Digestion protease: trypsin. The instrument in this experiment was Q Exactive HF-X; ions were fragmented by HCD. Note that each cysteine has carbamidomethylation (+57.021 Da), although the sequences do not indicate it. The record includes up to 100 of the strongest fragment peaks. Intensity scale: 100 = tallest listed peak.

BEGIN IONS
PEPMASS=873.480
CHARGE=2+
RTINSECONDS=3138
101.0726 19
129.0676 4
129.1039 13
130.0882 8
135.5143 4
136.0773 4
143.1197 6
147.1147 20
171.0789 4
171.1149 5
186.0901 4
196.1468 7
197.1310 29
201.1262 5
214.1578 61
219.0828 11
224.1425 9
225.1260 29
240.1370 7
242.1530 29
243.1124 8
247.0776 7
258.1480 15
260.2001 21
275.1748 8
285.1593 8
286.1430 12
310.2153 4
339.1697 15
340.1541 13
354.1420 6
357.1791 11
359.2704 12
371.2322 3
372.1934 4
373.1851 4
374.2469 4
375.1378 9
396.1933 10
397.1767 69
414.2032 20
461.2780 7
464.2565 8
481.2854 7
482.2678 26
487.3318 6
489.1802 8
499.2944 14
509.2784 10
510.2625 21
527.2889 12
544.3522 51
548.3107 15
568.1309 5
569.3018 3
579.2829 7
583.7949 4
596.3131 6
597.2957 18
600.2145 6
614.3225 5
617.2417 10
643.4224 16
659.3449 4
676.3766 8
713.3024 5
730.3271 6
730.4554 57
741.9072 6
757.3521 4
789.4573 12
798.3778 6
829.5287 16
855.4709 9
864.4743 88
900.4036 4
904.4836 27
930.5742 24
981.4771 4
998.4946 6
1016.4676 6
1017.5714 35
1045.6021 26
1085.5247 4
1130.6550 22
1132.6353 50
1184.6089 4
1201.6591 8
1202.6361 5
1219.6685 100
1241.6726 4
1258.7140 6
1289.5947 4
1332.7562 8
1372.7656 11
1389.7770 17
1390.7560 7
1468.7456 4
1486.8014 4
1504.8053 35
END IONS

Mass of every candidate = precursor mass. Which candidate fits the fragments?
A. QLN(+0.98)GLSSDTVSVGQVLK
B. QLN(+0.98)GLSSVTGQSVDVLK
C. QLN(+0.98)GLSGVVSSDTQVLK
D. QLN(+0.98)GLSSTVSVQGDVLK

A

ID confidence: 0.99
Fragment annotation: 1219.6685 (y12), 864.4743 (precursor-H2O++), 397.1767 (b4-NH3), 214.1578 (a2), 730.4554 (y7), 544.3522 (y5), 1132.6353 (y11), 1504.8053 (y15), 242.1530 (b2), 225.1260 (b2-NH3), 1045.6021 (y10), 930.5742 (y9), 260.2001 (y2), 510.2625 (b5-NH3), 414.2032 (b4), 147.1147 (y1), 101.0726 (a1), 597.2957 (b6-NH3), 1389.7770 (y14), 829.5287 (y8), 643.4224 (y6), 258.1480 (internal GLS), 339.1697 (b3-H2O), 499.2944 (a5), 129.1039 (y1-H2O), 340.1541 (b3-NH3), 527.2889 (b5), 286.1430 (internal LN(+0.98)G), 359.2704 (y3), 357.1791 (b3), 396.1933 (b4-H2O), 509.2784 (b5-H2O), 224.1425 (b2-H2O), 1332.7562 (y13), 1201.6591 (y12-H2O), 130.0882 (y1-NH3), 285.1593 (internal VGQ), 240.1370 (internal GLS-H2O), 487.3318 (y4), 596.3131 (b6-H2O), 798.3778 (b8-H2O), 998.4946 (b10-H2O), 143.1197 (internal GL-CO), 1202.6361 (y12-NH3), 614.3225 (b6), 201.1262 (internal LS), 171.1149 (internal GL), 900.4036 (b9-NH3), 372.1934 (internal SVGQ), 1085.5247 (b11-H2O), 186.0901 (internal GQ), 1486.8014 (y15-H2O), 1468.7456 (b15-H2O)